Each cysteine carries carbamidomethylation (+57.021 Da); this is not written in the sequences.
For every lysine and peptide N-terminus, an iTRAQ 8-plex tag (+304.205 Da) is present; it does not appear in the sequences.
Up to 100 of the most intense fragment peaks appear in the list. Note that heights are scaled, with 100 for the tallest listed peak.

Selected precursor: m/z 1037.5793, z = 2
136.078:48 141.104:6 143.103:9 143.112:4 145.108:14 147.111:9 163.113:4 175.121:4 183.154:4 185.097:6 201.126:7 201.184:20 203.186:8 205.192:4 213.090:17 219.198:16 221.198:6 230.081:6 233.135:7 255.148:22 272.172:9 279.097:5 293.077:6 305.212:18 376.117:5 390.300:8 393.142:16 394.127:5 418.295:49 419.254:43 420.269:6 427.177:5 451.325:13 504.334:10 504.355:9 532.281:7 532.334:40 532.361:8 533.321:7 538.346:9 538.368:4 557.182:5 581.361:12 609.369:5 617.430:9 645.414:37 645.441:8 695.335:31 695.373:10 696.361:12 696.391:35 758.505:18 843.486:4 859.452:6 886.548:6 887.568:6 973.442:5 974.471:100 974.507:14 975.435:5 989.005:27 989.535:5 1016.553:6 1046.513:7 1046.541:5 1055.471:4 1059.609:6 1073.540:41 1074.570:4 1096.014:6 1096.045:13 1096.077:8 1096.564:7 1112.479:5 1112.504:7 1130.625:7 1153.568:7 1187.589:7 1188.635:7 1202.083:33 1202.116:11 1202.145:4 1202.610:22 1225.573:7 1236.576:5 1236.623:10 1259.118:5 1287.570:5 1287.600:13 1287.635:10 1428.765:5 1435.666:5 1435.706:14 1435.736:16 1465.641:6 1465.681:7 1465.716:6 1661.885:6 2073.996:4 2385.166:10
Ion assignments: y(1) +K = 451.325, y(2) +S = 538.346, y(5) +FSA = 843.486, y(11) = 1428.765, b(1) +N = 419.254, b(2) +L = 532.334, b(3) +I = 645.414, b(4) +L = 758.505, a(3) = 617.430, whole tag = 305.212
Possible peptides:
  NLILQGDATFSASK selected as M+1 - 75%
  NLILQ(+0.98)GDATFSASK - 5%
  anything else - 20%
The 1 Da shift has two readings: isotope or deamidation.

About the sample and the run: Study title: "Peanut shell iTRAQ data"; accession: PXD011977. Taxonomy: Arachis hypogaea. Sample conditions: run type: fraction series; material: shell; extract: high-pH reversed-phase peptide fraction; itraq channels: mixed treatment conditions. The peptides result from digestion with trypsin. Analysis was carried out on TripleTOF 5600.